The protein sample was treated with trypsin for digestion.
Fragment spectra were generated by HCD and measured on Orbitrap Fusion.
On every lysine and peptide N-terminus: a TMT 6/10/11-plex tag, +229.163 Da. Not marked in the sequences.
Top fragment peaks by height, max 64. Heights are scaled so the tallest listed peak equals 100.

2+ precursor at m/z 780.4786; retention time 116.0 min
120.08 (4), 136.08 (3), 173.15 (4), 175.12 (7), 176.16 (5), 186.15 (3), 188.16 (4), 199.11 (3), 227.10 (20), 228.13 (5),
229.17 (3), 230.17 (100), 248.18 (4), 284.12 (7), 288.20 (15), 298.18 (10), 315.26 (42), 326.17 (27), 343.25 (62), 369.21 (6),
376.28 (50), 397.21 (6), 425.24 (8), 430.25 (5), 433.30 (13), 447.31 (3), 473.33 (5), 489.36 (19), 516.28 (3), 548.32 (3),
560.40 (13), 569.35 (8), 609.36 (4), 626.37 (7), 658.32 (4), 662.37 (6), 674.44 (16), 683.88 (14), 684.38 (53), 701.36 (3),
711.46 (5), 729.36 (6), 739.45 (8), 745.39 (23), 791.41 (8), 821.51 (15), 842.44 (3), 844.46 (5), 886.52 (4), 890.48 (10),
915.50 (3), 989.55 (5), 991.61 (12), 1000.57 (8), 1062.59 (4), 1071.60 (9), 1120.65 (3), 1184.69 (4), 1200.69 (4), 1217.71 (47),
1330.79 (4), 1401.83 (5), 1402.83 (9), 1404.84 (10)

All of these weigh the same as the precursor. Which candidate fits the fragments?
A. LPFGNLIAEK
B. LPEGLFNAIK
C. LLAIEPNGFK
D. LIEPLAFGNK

LPEGLFNAIK (B). The matched b and y ions number 6 for A, 17 for B, 5 for C and 5 for D.

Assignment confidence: 99%
Marked peaks: 120.08 immonium F; 199.11 int. PE-CO; 227.10 int. PE; 230.17 cleaved tag; 284.12 int. PEG; 315.26 a1; 343.25 b1; 376.28 y1; 397.21 int. PEGL; 489.36 y2; 560.40 y3; 569.35 b3; 609.36 y9++; 626.37 b4; 658.32 int. PEGLFN; 674.44 y4; 711.46 a5; 739.45 b5; 821.51 y5; 886.52 b6; 991.61 y7; 1000.57 b7; 1071.60 b8; 1120.65 y8; 1184.69 b9; 1200.69 y9-NH3; 1217.71 y9